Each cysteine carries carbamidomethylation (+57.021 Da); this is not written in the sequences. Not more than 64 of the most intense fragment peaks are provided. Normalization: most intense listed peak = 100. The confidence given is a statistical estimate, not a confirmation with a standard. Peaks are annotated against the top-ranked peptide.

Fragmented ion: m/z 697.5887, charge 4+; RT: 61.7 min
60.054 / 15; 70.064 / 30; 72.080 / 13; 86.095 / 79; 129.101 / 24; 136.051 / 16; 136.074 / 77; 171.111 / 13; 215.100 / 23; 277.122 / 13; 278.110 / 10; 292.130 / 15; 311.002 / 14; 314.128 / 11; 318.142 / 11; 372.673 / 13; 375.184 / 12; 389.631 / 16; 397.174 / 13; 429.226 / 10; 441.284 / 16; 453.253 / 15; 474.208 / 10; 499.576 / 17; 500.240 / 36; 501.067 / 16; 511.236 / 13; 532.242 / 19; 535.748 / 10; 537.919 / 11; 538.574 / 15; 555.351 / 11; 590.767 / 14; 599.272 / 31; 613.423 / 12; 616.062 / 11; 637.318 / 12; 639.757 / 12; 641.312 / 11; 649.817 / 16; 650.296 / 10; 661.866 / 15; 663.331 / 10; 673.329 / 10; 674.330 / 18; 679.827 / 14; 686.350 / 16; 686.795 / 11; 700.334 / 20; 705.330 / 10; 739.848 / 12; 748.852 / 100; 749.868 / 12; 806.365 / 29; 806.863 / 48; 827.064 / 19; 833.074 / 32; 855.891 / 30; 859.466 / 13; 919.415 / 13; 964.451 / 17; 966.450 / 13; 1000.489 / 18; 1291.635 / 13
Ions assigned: y12++ at 599.272 | y14++ at 700.334 | y15++ at 748.852 | y15+++ at 499.576 | y16++ at 806.365 | y16+++ at 537.919 | y17++ at 855.891 | b3 at 292.130 | b10 at 964.451 | b13 at 1291.635 | y12-NH3++ at 590.767 | y15-H2O++ at 739.848 | internal-YPG at 318.142 | imm P at 70.064 | imm V at 72.080 | imm L/I at 86.095 | imm Y at 136.074 | y16++ isotope at 806.863
Matches:
1. GAYPGYAGNLLVDPTTGASYNAHGAHGR (0.90)
PTMs: none; Formula: C122H179N37O39; Calculated mass: 2786.3161 Da; Precursor error: +3.4 ppm; Matched intensity: 46%; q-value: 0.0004; Source protein: Protein EXORDIUM (L484_012731, W9R7W8); Position in protein: 270-297; Measured neutral mass: 2786.326 Da

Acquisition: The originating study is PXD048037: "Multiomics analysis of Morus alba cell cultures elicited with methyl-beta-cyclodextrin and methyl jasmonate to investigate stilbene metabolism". Organism(s): Morus alba. Morus alba cell suspension cultures were elicited with methyl-beta-cyclodextrin plus methyl jasmonate to study stilbene biosynthesis. Elicited and control cultures were sampled over a time course, and label-free proteomics was run at 24, 48 and 72 hours alongside RNA-seq used to reannotate the genome. Sample details: material: suspension culture cells; extract: total protein, phenol extraction, tryptic digest. For digestion, trypsin was used. Acquired on 6550 iFunnel Q-TOF LC/MS with CID.